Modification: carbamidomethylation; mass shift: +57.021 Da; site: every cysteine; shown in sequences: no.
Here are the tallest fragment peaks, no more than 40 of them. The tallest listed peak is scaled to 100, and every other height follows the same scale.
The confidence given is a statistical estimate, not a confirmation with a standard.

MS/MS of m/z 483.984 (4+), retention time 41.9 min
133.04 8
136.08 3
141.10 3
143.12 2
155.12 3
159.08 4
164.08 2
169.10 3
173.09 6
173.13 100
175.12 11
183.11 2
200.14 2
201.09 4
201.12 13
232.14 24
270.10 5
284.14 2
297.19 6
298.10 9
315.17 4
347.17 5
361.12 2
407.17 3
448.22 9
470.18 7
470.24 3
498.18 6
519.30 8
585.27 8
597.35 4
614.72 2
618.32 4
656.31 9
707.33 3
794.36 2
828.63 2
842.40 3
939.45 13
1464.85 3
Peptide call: TVAECHPAKPWAHTN(deam)GR
Probability correct: 99%
Elemental formula: C83H125N27O25S
Share of listed intensity explained: 81%
Bond coverage: 9 of 16
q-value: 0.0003
Source protein: Uncharacterized protein (LtaPh_3510900, A0A640KU04)
Position in protein: 510-526
Protein's organism: Leishmania tarentolae
Order taken from the database: T1-V2, A3-H6, P7-K9, P10-W11
Peak labels:
* 175.12 = y1
* 232.14 = y2
* 347.17 = y3
* 448.22 = y4
* 585.27 = y5
* 656.31 = y6
* 939.45 = y8
* 618.32 = y11 2+
* 201.12 = b2
* 183.11 = b2-H2O
* 173.13 = a2
* 141.10 = int(PA-CO)
* 169.10 = int(PA)
* 173.09 = int(AE-CO)
* 200.14 = int(AK)
* 201.09 = int(AE)
* 270.10 = int(CH-CO)
* 284.14 = int(PW)
* 297.19 = int(PAK)
* 298.10 = int(CH)
* 361.12 = int(AEC)
* 498.18 = int(AECH)
* 133.04 = imm C(cam)

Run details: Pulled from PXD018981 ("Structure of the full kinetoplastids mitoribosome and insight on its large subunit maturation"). Species in the dataset: Leishmania tarentolae and Trypanosoma cruzi cruzi. Digestion: trypsin. Acquisition details: instrument Q Exactive, fragmentation HCD.